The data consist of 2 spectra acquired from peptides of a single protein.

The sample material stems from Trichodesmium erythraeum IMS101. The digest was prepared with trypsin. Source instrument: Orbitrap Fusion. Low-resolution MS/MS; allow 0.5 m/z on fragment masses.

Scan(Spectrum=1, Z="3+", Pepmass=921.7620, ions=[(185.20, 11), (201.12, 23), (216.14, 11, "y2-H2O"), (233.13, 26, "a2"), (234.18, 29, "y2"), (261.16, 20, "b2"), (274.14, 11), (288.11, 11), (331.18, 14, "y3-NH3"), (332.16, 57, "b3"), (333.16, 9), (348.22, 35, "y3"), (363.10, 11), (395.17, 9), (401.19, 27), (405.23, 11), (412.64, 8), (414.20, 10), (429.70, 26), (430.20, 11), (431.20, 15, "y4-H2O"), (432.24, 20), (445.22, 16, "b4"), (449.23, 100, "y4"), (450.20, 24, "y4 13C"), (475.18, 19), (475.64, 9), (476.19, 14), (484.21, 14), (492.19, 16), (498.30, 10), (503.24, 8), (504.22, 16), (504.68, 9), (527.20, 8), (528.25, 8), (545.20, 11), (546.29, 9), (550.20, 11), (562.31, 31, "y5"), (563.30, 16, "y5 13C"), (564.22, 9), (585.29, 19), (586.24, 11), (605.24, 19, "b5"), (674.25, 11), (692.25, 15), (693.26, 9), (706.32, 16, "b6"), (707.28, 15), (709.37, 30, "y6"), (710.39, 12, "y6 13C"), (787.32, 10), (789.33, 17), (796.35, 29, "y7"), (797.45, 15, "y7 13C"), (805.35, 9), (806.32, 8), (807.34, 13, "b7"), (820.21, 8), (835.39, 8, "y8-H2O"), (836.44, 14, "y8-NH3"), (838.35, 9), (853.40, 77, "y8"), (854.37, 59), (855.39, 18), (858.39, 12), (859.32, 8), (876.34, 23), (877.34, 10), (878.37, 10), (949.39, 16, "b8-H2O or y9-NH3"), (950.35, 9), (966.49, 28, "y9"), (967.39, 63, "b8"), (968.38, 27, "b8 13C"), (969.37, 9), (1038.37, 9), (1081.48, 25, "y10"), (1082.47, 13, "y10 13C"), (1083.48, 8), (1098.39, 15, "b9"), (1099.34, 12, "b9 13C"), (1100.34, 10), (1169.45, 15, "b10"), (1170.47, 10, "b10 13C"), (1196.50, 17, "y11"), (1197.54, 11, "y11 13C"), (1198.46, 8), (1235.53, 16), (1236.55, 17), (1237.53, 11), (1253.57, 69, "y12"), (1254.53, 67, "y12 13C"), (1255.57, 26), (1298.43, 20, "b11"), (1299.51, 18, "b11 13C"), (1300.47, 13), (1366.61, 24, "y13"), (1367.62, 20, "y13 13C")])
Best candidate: M(ox)IALC(cam)TTC(cam)MAEVIGDDLGSFITNSK, probability 99%

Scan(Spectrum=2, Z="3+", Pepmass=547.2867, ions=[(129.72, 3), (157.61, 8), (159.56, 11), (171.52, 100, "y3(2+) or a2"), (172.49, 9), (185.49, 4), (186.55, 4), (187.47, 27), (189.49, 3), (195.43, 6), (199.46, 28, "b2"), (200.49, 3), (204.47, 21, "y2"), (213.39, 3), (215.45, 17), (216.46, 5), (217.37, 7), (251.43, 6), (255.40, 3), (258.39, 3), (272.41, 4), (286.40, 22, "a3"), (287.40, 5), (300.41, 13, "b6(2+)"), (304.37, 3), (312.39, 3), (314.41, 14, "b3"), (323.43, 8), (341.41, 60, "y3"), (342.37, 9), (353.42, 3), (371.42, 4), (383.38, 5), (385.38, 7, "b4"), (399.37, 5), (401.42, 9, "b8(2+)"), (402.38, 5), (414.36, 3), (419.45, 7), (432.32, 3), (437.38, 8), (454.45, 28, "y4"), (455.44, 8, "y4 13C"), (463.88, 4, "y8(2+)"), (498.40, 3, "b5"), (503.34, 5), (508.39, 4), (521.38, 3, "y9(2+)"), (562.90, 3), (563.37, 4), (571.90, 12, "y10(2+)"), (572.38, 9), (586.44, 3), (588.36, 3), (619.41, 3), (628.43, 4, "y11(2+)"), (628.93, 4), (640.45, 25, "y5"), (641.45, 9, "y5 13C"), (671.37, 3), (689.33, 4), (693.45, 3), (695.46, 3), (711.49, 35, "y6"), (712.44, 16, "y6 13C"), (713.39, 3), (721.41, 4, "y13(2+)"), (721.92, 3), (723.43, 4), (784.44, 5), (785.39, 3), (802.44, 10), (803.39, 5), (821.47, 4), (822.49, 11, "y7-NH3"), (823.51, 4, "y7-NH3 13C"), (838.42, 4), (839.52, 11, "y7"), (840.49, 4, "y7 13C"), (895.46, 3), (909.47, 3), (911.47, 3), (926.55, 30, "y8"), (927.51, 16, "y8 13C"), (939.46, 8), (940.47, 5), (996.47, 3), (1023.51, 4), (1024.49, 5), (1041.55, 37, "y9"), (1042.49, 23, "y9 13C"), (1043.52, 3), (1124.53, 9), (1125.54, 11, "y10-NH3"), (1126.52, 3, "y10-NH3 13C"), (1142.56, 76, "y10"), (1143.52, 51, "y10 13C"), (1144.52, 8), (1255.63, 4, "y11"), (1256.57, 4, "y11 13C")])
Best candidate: VVDAITDSQAWLHGK, probability 99%

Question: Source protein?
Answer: Nitrogenase molybdenum-iron protein beta chain (nifK, O84930).

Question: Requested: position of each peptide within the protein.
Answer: MIALCTTCMAEVIGDDLGSFITNSK (145-169), VVDAITDSQAWLHGK (346-360).

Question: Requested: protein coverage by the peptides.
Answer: The covered part amounts to 40 of 512 residues (8%).